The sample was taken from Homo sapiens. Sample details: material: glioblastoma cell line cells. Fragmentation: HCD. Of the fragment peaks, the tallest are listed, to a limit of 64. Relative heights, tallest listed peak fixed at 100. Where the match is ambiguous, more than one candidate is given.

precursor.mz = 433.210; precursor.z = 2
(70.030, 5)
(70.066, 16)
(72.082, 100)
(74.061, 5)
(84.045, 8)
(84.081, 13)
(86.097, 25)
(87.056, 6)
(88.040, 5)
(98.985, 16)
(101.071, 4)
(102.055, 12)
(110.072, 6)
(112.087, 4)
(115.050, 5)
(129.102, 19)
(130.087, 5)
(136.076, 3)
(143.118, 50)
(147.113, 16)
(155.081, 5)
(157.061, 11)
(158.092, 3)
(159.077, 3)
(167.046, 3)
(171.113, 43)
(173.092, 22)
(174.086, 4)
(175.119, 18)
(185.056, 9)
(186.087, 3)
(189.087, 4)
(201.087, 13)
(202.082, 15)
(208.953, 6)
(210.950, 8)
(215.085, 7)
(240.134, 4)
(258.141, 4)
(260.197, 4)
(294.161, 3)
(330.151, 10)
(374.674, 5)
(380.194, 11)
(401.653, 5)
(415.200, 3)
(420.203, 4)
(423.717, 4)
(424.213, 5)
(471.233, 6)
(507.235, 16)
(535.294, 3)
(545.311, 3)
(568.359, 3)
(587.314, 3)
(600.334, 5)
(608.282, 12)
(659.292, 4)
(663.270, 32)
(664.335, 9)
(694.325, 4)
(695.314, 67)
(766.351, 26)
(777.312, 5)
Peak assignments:
175.119 → y1+ +R
420.203 → y3+ +MN
507.235 → y4+ +S
608.282 → y5+ +T
695.314 → y6+ +S
766.351 → y7+ +A
171.113 → b2+ +VA
158.092 → y1-NH3+
374.674 → y7-H2O++
240.134 → b3-H2O+
143.118 → a2+
159.077 → AS internal
189.087 → ST internal
72.082 → imm. V
74.061 → imm. T
87.056 → imm. N
112.087 → imm. R-NH3
Ranked matches:
#1 VASTSMNR: 0.90
Modified residues: none; Matched intensity: 49%; Bond coverage: 6 of 7; Taxon: Homo sapiens; Precursor neutral mass: 864.405 Da; Order taken from the database: M6-N7